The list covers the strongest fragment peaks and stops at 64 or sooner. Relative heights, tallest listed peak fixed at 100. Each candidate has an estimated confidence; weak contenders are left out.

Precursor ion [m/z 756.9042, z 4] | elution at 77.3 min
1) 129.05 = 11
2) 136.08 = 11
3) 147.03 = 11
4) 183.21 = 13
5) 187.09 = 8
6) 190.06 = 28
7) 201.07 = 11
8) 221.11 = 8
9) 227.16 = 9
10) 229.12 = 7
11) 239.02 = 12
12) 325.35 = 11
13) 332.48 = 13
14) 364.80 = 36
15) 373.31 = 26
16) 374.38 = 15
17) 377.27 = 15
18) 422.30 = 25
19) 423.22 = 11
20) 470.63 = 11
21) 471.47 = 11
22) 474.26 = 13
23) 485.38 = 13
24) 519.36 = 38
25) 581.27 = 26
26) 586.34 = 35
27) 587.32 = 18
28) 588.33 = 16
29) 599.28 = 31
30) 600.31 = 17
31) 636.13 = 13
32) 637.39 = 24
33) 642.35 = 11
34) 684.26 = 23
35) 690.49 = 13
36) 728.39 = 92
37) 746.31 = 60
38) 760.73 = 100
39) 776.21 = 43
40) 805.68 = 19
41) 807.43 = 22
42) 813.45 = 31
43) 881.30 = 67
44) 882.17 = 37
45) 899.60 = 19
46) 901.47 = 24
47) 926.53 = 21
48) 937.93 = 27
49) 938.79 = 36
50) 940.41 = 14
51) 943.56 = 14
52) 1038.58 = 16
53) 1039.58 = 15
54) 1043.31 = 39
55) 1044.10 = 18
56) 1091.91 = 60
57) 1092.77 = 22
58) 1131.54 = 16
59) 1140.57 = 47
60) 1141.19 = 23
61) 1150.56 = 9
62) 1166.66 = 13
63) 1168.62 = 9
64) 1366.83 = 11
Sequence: THSTATM(ox)PPPINPILASLQHNSILTPTR
Chance of being right: 0.99
Formula: C132H218N38O41S
Theoretical neutral mass: 3023.5862 Da
Share of listed intensity explained: 56%
Annotated peaks:
- y3²⁺, 187.09
- b2-H2O, 221.11
- b2, 239.02
- y3, 373.31
- b8²⁺, 422.30
- b9²⁺, 470.63
- y4, 474.26
- b10²⁺, 519.36
- b6-H2O, 581.27
- b6, 599.28
- y20³⁺ or b7-H2O, 728.39
- b7, 746.31
- y21³⁺, 760.73
- y14²⁺, 776.21
- b23³⁺, 813.45
- y16²⁺, 881.30
- y8, 901.47
- y17²⁺, 937.93
- b9, 940.41
- y9, 1038.58
- y19²⁺, 1043.31
- y20²⁺, 1091.91
- y21²⁺, 1140.57
- b11, 1150.56
- y10, 1166.66
- y12, 1366.83

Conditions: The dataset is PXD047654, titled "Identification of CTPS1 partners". Origin (species): Homo sapiens. Sample conditions: strain: HEK293T; material: cells; extract: GFP-Trap immunoprecipitate, on-bead tryptic digest. Protease for the digest: trypsin. Acquisition: HCD on Orbitrap Fusion. Fragment m/z values are accurate only to about 0.5.